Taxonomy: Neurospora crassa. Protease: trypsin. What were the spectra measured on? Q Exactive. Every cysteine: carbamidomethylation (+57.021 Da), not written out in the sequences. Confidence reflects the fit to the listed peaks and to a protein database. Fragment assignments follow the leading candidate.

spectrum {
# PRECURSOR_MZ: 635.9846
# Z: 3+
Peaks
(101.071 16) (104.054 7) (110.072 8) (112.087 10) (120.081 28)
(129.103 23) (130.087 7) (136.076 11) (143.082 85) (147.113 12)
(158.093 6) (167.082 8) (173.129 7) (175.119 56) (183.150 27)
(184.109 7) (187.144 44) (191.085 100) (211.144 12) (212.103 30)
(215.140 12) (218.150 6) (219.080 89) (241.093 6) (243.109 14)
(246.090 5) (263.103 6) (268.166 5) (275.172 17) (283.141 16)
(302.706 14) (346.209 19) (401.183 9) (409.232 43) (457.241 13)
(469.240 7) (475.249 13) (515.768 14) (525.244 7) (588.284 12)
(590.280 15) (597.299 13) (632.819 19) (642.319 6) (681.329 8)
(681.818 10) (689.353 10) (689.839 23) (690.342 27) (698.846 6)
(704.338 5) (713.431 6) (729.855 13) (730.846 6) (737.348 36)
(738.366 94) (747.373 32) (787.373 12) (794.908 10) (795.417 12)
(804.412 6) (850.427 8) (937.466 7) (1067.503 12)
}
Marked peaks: y1 = 147.11, y2 = 218.15, y3 = 275.17, y4 = 346.21, y5 = 475.25, y6 = 590.28, y7 = 737.35, y8 = 850.43, y9 = 937.47, y9 2+ = 469.24, b2 = 215.14, b4 = 457.24, b5 = 588.28, y1-H2O = 129.10, y1-NH3 = 130.09, a2 = 187.14, PIG internal = 268.17, imm Q = 101.07, imm M = 104.05, imm F = 120.08
Assignment: TLQNMPIGNSLFDEAGAK - high
Calculated mass: 1904.9302 Da
Mass error: +0.9 ppm
Intensity explained: 25%
Bond coverage: 12 of 17
Species: Neurospora crassa
Order not shown by the fragments: T1-L2, Q3-N4, P6-N9